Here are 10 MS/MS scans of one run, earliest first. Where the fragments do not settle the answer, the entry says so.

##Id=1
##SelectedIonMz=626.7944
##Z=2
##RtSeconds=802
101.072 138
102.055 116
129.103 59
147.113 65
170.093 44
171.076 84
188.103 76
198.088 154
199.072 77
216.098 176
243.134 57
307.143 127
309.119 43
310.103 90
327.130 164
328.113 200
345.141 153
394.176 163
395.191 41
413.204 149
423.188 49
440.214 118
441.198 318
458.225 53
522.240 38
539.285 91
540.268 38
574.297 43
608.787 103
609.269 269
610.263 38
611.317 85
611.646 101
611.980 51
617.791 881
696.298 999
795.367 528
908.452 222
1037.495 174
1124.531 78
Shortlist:
* QSELVSSQSC[+57.0215]K [high, 99%]
Modified residues: carbamidomethylation on C10
Share of listed intensity explained: 86%
Bond coverage: 10 of 10
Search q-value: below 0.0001
Protein: Transmembrane 9 superfamily member (NEZAVI_LOCUS819, A0A9P0DYZ5)
Explained peaks:
* 101.072 = a_1
* 102.055 = imm(E)
* 129.103 = y_1-H2O
* 147.113 = y_1
* 188.103 = a_2
* 198.088 = b_2-H2O
* 199.072 = b_2-NH3
* 216.098 = b_2
* 243.134 = internal EL
* 307.143 = y_2
* 327.130 = b_3-H2O
* 328.113 = b_3-NH3
* 345.141 = b_3
* 394.176 = y_3
* 440.214 = b_4-H2O
* 441.198 = b_4-NH3
* 458.225 = b_4
* 522.240 = y_4
* 539.285 = b_5-H2O
* 540.268 = b_5-NH3
* 609.269 = y_5
* 617.791 = precursor-H2O++
* 696.298 = y_6
* 795.367 = y_7
* 908.452 = y_8
* 1037.495 = y_9
* 1124.531 = y_10

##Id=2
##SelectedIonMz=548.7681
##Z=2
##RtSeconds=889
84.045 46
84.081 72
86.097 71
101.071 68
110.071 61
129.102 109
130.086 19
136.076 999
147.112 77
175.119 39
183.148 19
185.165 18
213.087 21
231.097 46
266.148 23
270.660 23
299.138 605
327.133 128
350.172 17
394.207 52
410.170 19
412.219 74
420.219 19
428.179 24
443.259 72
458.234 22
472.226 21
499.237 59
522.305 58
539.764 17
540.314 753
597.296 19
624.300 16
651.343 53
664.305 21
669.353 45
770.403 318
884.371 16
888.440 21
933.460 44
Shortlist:
* YYTEPPAQK [high, 99%]
Modified residues: none
Share of listed intensity explained: 87%
Bond coverage: 6 of 8
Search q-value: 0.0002
Protein: Guanine nucleotide-binding protein-like 3 homolog (NEZAVI_LOCUS13660, A0A9P0MV00)
Explained peaks:
* 84.045 = imm(E-H2O)
* 84.081 = imm(K-NH3)
* 101.071 = imm(Q)
* 129.102 = y_1-H2O
* 130.086 = y_1-NH3
* 136.076 = imm(Y)
* 147.112 = y_1
* 213.087 = internal TE-H2O
* 231.097 = internal TE
* 266.148 = internal PPA
* 270.660 = y_5++
* 299.138 = a_2
* 327.133 = b_2
* 394.207 = internal PPAQ
* 410.170 = b_3-H2O
* 428.179 = b_3
* 443.259 = y_4
* 458.234 = y_8-H2O++
* 539.764 = precursor-H2O++
* 540.314 = y_5
* 651.343 = y_6-H2O
* 669.353 = y_6
* 770.403 = y_7
* 933.460 = y_8

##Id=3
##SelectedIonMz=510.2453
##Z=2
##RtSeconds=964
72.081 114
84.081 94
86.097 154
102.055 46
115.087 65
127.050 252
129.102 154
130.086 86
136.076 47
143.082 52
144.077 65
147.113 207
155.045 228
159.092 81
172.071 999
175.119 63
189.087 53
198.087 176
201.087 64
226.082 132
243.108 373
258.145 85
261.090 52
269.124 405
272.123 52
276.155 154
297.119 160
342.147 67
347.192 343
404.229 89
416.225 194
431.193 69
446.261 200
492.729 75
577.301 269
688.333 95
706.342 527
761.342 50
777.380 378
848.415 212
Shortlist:
* GNAAEMVAEK [high, 99%]
Modified residues: none
Share of listed intensity explained: 76%
Bond coverage: 8 of 9
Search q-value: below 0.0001
Protein: Protein sly1 homolog (NEZAVI_LOCUS15870, A0A9P0HSJ0)
Explained peaks:
* 72.081 = imm(V)
* 84.081 = imm(K-NH3)
* 102.055 = imm(E)
* 115.087 = internal AA-CO
* 129.102 = y_1-H2O
* 130.086 = y_1-NH3
* 143.082 = internal AA
* 144.077 = a_2
* 147.113 = y_1
* 155.045 = b_2-NH3
* 172.071 = b_2
* 201.087 = internal AE
* 226.082 = b_3-NH3
* 243.108 = b_3
* 258.145 = y_2-H2O
* 261.090 = internal EM
* 272.123 = internal AAE
* 276.155 = y_2
* 297.119 = b_4-NH3
* 347.192 = y_3
* 431.193 = internal AEMV
* 446.261 = y_4
* 577.301 = y_5
* 688.333 = y_6-H2O
* 706.342 = y_6
* 777.380 = y_7
* 848.415 = y_8

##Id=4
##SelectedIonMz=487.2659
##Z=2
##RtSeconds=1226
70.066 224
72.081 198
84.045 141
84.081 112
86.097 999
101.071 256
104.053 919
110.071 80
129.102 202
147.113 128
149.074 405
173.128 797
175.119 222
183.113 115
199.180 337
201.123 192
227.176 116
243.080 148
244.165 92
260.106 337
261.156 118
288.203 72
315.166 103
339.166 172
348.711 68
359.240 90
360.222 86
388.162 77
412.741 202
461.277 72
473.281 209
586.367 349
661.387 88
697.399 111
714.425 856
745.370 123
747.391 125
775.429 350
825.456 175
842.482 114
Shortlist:
* MQQLNAIR [high, 99%]
Modified residues: none
Share of listed intensity explained: 53%
Bond coverage: 7 of 7
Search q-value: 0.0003
Protein: Myosin motor domain-containing protein (NEZAVI_LOCUS5742, A0A9P0EHI9)
Explained peaks:
* 84.045 = imm(Q-NH3)
* 86.097 = imm(L/I)
* 101.071 = imm(Q)
* 104.053 = imm(M)
* 175.119 = y_1
* 243.080 = b_2-NH3
* 260.106 = b_2
* 288.203 = y_2
* 359.240 = y_3
* 388.162 = b_3
* 473.281 = y_4
* 586.367 = y_5
* 697.399 = y_6-NH3
* 714.425 = y_6
* 825.456 = y_7-NH3
* 842.482 = y_7

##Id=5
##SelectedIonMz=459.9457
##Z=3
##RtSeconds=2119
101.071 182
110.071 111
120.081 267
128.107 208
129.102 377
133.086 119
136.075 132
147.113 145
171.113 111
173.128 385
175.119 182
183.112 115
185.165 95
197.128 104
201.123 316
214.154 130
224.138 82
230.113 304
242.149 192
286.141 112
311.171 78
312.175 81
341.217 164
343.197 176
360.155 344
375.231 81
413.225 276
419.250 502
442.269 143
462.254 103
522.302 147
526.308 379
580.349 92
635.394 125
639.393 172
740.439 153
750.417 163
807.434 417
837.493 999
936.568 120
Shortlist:
* VTQLVPTILTHR [high, 99%]
Modified residues: none
Share of listed intensity explained: 64%
Bond coverage: 9 of 11
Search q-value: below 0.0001
Protein: ABC1 atypical kinase-like domain-containing protein (NEZAVI_LOCUS372, A0A9P0GWQ3)
Explained peaks:
* 101.071 = imm(Q)
* 110.071 = imm(H)
* 173.128 = a_2
* 175.119 = y_1
* 183.112 = b_2-H2O
* 197.128 = internal VP
* 201.123 = b_2
* 214.154 = internal QL-CO
* 230.113 = internal TQ
* 242.149 = internal QL
* 311.171 = b_3-H2O
* 312.175 = y_2
* 341.217 = internal QLV
* 343.197 = internal TQL
* 413.225 = y_3
* 419.250 = y_7++
* 442.269 = b_4
* 526.308 = y_4
* 580.349 = y_10-H2O++
* 639.393 = y_5
* 740.439 = y_6
* 837.493 = y_7
* 936.568 = y_8

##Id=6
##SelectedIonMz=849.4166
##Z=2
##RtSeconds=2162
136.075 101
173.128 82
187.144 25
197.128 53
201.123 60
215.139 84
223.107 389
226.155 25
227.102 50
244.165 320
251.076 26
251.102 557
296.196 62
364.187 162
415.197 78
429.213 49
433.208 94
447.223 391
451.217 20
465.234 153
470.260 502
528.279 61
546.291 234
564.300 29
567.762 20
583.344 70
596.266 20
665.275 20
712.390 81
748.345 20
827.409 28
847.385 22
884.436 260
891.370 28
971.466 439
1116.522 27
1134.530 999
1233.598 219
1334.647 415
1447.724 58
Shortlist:
* SYITVYSGDELPEPK [high, 99%]
Modified residues: none
Share of listed intensity explained: 92%
Bond coverage: 11 of 14
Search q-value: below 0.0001
Protein: GB1/RHD3-type G domain-containing protein (NEZAVI_LOCUS4871, A0A9P0H4D0)
Explained peaks:
* 136.075 = imm(Y)
* 173.128 = internal TV-CO
* 187.144 = internal IT-CO
* 197.128 = internal IT-H2O
* 201.123 = internal TV
* 215.139 = internal IT
* 223.107 = a_2
* 226.155 = y_2-H2O
* 227.102 = internal PE
* 244.165 = y_2
* 251.102 = b_2
* 364.187 = b_3
* 447.223 = b_4-H2O
* 451.217 = internal TVYS
* 465.234 = b_4
* 470.260 = y_4
* 546.291 = b_5-H2O
* 564.300 = b_5
* 583.344 = y_5
* 712.390 = y_6
* 827.409 = y_7
* 884.436 = y_8
* 971.466 = y_9
* 1116.522 = y_10-H2O
* 1134.530 = y_10
* 1233.598 = y_11
* 1334.647 = y_12
* 1447.724 = y_13

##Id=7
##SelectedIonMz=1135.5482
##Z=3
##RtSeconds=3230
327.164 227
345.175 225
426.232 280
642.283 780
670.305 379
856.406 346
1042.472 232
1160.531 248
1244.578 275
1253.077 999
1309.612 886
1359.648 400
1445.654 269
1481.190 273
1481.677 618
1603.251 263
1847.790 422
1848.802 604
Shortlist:
* SIGSVDEVISVTSLAVSEADSNTTADTIHEDNK [fairly high, 90%]
Modified residues: none
Share of listed intensity explained: 80%
Bond coverage: 10 of 32
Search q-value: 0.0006
Protein: Neurobeachin (NEZAVI_LOCUS4345, A0A9P0H431)
Explained peaks:
* 327.164 = b_4-H2O
* 345.175 = b_4
* 426.232 = b_5-H2O
* 642.283 = y_5
* 670.305 = b_7-H2O
* 856.406 = y_7
* 1042.472 = y_9
* 1244.578 = y_11
* 1253.077 = y_24++
* 1309.612 = y_25++
* 1445.654 = y_13
* 1481.190 = y_28++
* 1847.790 = y_17
* 1848.802 = y_17 isotope

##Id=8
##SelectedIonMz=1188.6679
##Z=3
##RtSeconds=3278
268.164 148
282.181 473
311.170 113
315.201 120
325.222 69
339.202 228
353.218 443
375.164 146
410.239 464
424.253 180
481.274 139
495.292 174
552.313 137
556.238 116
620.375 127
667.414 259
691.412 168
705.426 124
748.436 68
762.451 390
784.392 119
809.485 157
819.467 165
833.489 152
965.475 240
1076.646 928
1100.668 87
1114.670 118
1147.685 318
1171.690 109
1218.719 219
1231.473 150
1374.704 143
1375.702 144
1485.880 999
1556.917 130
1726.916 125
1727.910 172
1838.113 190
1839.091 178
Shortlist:
* YAYSAPAVAAPAVAAPLAAPLAAPAVAAPAVAAPLAAPAK [fairly high, 90%]
Modified residues: none
Share of listed intensity explained: 67%
Bond coverage: 12 of 39
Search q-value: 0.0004
Protein: Neuropeptide (NEZAVI_LOCUS7447, A0A9P0MP22)
Explained peaks:
* 268.164 = internal PAV
* 282.181 = internal APL
* 311.170 = internal AAPA
* 315.201 = y_3
* 339.202 = internal APAV
* 353.218 = internal AAPL
* 410.239 = internal PAVAA
* 556.238 = b_5
* 667.414 = y_7
* 809.485 = y_9
* 965.475 = b_10
* 1076.646 = y_12
* 1147.685 = y_13
* 1218.719 = y_14
* 1374.704 = b_15
* 1375.702 = b_15 isotope
* 1485.880 = y_17
* 1556.917 = y_18
* 1726.916 = b_19
* 1727.910 = b_19 isotope

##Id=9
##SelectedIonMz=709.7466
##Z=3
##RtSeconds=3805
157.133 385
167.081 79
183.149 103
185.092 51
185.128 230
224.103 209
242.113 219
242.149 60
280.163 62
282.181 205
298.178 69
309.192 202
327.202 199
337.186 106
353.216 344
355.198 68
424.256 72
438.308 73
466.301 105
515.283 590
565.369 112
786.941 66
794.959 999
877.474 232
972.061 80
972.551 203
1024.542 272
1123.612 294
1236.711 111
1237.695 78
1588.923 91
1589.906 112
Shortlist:
* ALGPSIPLAAIVFSFKPPSSK [fairly high, 90%]
Modified residues: none
Share of listed intensity explained: 80%
Bond coverage: 8 of 20
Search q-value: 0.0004
Protein: Peptidase M3A/M3B catalytic domain-containing protein (NEZAVI_LOCUS9663, A0A9P0MPX3)
Explained peaks:
* 157.133 = a_2
* 167.081 = internal PS-H2O
* 185.092 = internal PS
* 185.128 = b_2
* 224.103 = internal GPS-H2O
* 242.113 = internal GPS
* 242.149 = b_3
* 280.163 = internal PSI-H2O
* 282.181 = internal PLA
* 298.178 = internal PSI
* 353.216 = internal PLAA
* 355.198 = internal LGPS
* 466.301 = internal PLAAI
* 515.283 = y_5
* 565.369 = internal PLAAIV
* 794.959 = y_15++
* 877.474 = y_8
* 972.061 = y_19++
* 1024.542 = y_9
* 1123.612 = y_10
* 1236.711 = y_11
* 1588.923 = y_15

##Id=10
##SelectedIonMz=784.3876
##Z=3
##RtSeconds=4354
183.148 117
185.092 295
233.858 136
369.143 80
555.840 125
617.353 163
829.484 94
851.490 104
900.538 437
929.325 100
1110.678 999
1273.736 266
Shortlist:
* [+42.0106]-AASDSSSDDSLYPIAVLIDELK [low, 60%]
* something unlisted [low, 40%]
Explained peaks:
* 185.092 = b_2
* 369.143 = b_4-H2O
* 555.840 = y_10++
* 617.353 = y_5
* 900.538 = y_8
* 1110.678 = y_10
* 1273.736 = y_11

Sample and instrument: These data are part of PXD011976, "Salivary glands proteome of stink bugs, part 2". The specimen is from Nezara viridula. Salivary gland proteomes of two phytophagous stink bugs, the invasive brown marmorated stink bug and the native southern green stink bug, were characterised by LC-MS/MS to compare salivary protein functions relevant to plant-insect interactions. This part of the dataset holds the southern green stink bug sample. Salivary glands from four mature females dissected, crushed and sonicated in extraction buffer; reduced, alkylated, cleaned up with a 2D Clean-Up Kit, digested in solution with trypsin; LC-MS/MS on Q Exactive Plus, positive ion mode. The sample: material: salivary glands; sex and stage: mature female; extract: soluble protein extract, trypsin digest. Proteins were cut into peptides with trypsin. Measured on Q Exactive Plus.